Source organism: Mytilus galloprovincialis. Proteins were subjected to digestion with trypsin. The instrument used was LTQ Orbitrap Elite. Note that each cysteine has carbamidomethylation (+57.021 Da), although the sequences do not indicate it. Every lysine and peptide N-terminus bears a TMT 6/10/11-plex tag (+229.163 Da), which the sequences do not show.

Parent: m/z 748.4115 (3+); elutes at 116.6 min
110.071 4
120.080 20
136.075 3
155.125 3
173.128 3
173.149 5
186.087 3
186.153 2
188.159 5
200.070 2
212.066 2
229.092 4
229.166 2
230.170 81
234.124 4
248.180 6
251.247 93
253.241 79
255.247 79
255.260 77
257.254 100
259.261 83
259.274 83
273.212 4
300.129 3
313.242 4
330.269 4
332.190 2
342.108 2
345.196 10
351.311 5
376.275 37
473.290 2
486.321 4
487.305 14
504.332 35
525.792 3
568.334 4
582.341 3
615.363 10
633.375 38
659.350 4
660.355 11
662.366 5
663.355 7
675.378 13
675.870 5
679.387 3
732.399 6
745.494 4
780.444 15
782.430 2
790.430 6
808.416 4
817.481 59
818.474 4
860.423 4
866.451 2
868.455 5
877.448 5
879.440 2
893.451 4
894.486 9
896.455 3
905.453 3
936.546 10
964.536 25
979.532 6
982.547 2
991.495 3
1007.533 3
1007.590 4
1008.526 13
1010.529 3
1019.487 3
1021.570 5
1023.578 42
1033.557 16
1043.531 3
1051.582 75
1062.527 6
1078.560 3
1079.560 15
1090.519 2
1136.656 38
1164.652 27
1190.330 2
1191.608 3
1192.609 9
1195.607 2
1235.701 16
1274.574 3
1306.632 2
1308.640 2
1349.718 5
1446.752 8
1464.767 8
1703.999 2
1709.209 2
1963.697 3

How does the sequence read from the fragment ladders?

With m/z 748.4115 and charge 3+, the precursor has a neutral mass of 2242.213 Da.

Beginning at water plus a proton (19.018), read the y ions from the C-terminus:
y1 376.275: +357.257 = K(+229.16)
y2 504.332: +128.057 = Q
y3 633.375: +129.043 = E
y4 780.444: +147.069 = F
y5 894.486: +114.042 = N
y6 1008.526: +114.040 = N
y7 1079.560: +71.034 = A
Subtracting the last y ion from MH+: 1163.66 = a gap, not read here

b ladder, read from the N-terminal end, beginning with a proton (1.007):
b1 345.196: +344.189 = D with the terminal +229.16
b3 817.481: +472.285 = a gap that may be D + K(+229.16) (this step gives no order)
b4 964.536: +147.055 = F
b5 1051.582: +87.046 = S
b6 1164.652: +113.070 = L/I
b7 1235.701: +71.049 = A

So far the sequence reads D(472.285 Da)FSLANNFEQK, with masses in place of the unread parts. Leu and Ile weigh the same, so both are written L.

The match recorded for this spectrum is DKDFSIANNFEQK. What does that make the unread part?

472.285: K[TMT6plex]D, 472.285 by calculation
The whole peptide comes to 2242.220 Da, against 2242.213 measured.

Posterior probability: 0.99
What each peak is:
imm(F)	120.080
tag ion	230.170
internal ANN	300.129
b1	345.196
y1	376.275
y2-H2O	486.321
y2-NH3	487.305
y2	504.332
y3-H2O	615.363
y3	633.375
b8++	675.378
b9++	732.399
y4	780.444
b3	817.481
y5	894.486
a4	936.546
b4	964.536
y6-NH3	991.495
y6	1008.526
a5	1023.578
b5	1051.582
y7-NH3	1062.527
y7	1079.560
b6	1164.652
b7	1235.701
b9-NH3	1446.752